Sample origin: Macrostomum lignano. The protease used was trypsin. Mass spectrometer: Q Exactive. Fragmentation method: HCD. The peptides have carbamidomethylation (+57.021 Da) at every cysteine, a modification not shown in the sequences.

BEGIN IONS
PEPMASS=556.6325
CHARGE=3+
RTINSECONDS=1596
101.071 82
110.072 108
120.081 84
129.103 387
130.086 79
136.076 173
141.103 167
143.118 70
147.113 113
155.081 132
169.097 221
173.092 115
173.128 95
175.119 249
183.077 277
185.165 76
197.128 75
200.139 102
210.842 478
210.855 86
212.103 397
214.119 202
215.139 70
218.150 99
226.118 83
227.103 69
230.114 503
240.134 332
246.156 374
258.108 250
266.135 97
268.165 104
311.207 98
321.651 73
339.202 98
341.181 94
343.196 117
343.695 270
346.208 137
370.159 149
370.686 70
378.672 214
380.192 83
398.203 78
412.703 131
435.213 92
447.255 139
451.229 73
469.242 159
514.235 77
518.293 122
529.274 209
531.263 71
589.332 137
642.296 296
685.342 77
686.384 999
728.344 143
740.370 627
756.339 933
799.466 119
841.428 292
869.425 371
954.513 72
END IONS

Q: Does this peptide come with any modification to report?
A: The answer is no.

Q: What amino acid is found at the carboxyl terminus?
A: Lysine (K).

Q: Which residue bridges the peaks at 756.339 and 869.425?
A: Spacing 113.086 -> leucine or isoleucine (L/I), residue mass 113.084.

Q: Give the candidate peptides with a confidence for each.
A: {"DGRGAGQNIIPAATGAAK": 0.99}

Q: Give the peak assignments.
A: {"147.11": "y1+", "218.15": "y2+", "346.21": "y4+", "447.26": "y5+", "518.29": "y6+", "589.33": "y7+", "686.38": "y8+", "343.70": "y8++", "799.47": "y9+", "514.24": "b6+", "642.30": "b7+", "321.65": "b7++", "756.34": "b8+", "378.67": "b8++", "869.43": "b9+", "435.21": "b9++", "129.10": "y1-H2O+", "130.09": "y1-NH3+", "200.14": "y2-H2O+", "370.16": "b8-NH3++", "728.34": "a8+", "841.43": "a9+", "212.10": "int. ATG-H2O", "230.11": "int. ATG", "240.13": "int. PAA", "341.18": "int. PAAT", "398.20": "int. PAATG", "469.24": "int. PAATGA", "101.07": "imm Q"}

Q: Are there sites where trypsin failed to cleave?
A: 1 in total, after R3.

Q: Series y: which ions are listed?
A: y1, y2, y4, y5, y6, y7, y8 and y9.